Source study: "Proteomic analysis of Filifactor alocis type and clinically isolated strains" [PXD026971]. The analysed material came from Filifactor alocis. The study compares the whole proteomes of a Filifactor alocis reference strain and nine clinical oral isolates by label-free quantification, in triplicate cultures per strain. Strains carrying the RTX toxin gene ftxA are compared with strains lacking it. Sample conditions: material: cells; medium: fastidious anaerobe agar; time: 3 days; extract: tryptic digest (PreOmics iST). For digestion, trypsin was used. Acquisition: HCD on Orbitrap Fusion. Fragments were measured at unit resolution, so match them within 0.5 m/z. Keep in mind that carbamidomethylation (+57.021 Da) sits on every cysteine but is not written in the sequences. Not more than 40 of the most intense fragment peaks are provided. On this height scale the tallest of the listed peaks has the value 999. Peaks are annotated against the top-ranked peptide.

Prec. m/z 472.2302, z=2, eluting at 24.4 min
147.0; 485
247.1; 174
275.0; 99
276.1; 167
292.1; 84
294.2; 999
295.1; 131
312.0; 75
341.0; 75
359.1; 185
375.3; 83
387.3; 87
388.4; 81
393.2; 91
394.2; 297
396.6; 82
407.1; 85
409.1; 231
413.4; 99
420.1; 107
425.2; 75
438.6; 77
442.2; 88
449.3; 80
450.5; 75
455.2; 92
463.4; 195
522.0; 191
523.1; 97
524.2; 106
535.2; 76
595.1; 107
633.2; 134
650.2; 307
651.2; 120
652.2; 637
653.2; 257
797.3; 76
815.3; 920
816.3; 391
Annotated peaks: 147.0 is y1 +K, 294.2 is y2 +F, 409.1 is y3 +D, 524.2 is y4 +D, 595.1 is y5 +A, 652.2 is y6 +G, 815.3 is y7 +Y, 292.1 is b2 +KY, 420.1 is b4 +GA, 535.2 is b5 +D, 650.2 is b6 +D, 276.1 is y2-H2O, 275.0 is b2-NH3, 633.2 is b6-NH3, 463.4 is precursor-H2O++, 651.2 is b6 13C, 653.2 is y6 13C, 816.3 is y7 13C
Potential peptides:
1) KYGADDFK - secure, 99%
PTMs: none | Error: +1.2 ppm | Matched intensity: 69% | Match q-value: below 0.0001 | From protein: phosphoserine phosphatase (HMPREF0389_01116, D6GQY8) | Protein positions: 126-133 | Taxon: Filifactor alocis | Order not fixed by the main ion series: none